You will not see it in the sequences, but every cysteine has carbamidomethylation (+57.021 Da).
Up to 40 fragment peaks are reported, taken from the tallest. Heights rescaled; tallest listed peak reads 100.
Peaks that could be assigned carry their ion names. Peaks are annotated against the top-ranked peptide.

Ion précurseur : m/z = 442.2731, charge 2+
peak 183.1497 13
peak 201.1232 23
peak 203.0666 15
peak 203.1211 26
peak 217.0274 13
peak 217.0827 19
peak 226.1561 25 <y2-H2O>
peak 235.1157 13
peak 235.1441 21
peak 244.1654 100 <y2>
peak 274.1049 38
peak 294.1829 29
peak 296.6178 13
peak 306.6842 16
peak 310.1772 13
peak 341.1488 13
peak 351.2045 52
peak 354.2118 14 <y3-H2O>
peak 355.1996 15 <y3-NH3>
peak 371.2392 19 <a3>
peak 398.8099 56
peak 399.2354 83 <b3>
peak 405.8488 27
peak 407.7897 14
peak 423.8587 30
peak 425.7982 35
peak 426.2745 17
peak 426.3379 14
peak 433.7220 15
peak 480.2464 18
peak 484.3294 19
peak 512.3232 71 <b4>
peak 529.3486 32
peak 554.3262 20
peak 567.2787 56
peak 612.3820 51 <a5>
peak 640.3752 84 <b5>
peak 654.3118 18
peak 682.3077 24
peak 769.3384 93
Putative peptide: RIEIQPK [0.85]
Molecular formula: C39H70N12O11
Calculated mass: 882.5287 Da
Precursor error: +3.3 ppm
Share of listed intensity explained: 36%
Protein match: Coatomer subunit beta' (COPB2, P35606)
Species: Homo sapiens
Order taken from the database: R1-E3, P6-K7
Apparently also in the isolation window: ISDSEGFK [z=2] - b2 201.1232, y2 294.1829, y3 351.2045, y4 480.2464, y5 567.2787, y6 682.3077, y7 769.3384

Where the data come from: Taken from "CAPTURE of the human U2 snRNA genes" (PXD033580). Organism(s): Homo sapiens. Experimental condition: strain: HEK293 stably expressing dCas9BAP and BirA; material: crosslinked chromatin; treatment: no guide (dCas9 alone); extract: streptavidin pull-down of biotinylated dCas9 (CAPTURE). The sample was digested using trypsin. Instrument: Q Exactive; fragmentation: HCD.